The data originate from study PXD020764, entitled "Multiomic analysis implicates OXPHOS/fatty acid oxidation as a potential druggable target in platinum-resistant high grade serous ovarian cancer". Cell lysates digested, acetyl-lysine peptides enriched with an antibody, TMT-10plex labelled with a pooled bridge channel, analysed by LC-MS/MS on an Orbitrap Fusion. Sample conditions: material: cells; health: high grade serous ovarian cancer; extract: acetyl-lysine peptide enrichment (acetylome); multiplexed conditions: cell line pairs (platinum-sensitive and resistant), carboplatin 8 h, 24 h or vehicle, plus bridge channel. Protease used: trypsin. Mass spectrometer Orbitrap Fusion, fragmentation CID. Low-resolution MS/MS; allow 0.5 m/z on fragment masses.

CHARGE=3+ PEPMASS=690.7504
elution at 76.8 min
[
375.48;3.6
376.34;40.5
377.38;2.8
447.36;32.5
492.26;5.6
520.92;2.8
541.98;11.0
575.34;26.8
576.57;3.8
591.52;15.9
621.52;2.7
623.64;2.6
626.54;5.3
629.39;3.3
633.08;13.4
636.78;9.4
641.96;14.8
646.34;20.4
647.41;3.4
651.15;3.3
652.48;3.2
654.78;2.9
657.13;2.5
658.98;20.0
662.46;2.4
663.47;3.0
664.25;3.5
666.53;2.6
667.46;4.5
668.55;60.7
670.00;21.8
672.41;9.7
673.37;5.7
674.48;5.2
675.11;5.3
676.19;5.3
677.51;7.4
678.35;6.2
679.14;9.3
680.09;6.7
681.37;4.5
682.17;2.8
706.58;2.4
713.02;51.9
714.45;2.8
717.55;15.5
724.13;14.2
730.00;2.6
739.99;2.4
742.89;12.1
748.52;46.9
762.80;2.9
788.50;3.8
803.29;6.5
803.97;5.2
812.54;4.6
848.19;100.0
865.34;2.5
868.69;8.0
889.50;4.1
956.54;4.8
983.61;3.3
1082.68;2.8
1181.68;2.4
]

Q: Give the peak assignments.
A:
376.34,y1
447.36,y2
575.34,y3
646.34,y4
717.55,y5
788.50,y6
889.50,y7
706.58,y12^2
983.61,b8
492.26,b8^2
1082.68,b9
541.98,b9^2
1181.68,b10
591.52,b10^2
641.96,b11^2
677.51,b12^2
713.02,b13^2
748.52,b14^2
812.54,b15^2
848.19,b16^2
633.08,b11-H2O^2
668.55,b12-H2O^2
377.38,y1 13C
647.41,y4 13C

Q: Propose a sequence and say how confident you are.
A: (tmt)-GTISAPGK(ac)VVTAAAQAK(tmt) (near certain, 99%)

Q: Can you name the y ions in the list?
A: y1, y2, y3, y4, y5, y6, y7 and y12.

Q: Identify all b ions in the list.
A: b8, b9, b10, b11, b12, b13, b14, b15 and b16.

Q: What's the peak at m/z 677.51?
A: At m/z 677.51 the ion is b12^2, which denotes the first 12 residues (GTISAPGKVVTA), charge 2+.

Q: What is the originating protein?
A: Treacle protein (TCOF1, Q13428), residues 804 to 820.